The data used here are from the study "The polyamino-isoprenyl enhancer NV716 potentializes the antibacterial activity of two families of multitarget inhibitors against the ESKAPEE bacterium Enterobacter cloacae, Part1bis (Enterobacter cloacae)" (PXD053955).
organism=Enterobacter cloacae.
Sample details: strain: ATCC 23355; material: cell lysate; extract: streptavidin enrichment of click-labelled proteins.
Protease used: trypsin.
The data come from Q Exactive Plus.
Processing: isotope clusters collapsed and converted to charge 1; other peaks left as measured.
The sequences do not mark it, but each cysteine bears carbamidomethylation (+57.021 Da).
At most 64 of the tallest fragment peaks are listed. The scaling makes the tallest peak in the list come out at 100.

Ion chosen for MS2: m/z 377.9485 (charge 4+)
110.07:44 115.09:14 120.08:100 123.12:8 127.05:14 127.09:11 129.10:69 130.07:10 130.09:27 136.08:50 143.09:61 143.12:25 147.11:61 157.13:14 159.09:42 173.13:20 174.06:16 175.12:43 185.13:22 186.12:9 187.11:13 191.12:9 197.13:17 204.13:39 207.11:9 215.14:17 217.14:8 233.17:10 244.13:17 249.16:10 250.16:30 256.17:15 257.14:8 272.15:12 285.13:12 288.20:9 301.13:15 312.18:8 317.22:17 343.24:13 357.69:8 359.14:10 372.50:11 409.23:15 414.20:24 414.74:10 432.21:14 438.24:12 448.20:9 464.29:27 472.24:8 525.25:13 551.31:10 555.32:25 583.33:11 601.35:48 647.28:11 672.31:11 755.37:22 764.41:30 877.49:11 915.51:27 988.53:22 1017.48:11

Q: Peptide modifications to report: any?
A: No modification to report.

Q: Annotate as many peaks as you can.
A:
  147.11 y1 +K
  204.13 y2 +G
  317.22 y3 +I
  464.29 y4 +F
  601.35 y5 +H
  764.41 y6 +Y
  877.49 y7 +L
  244.13 b2 +KD
  432.21 b4 +ST
  129.10 y1-H2O
  130.09 y1-NH3
  186.12 y2-H2O
  187.11 y2-NH3
  988.53 y8-H2O
  414.20 b4-H2O
  257.14 internal HF-CO
  285.13 internal HF
  301.13 internal YH
  448.20 internal YHF
  110.07 imm. H
  120.08 imm. F
  136.08 imm. Y

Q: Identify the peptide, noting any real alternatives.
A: KDSTAELYHFIGK [confident, 99%]

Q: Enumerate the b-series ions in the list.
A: b2 and b4.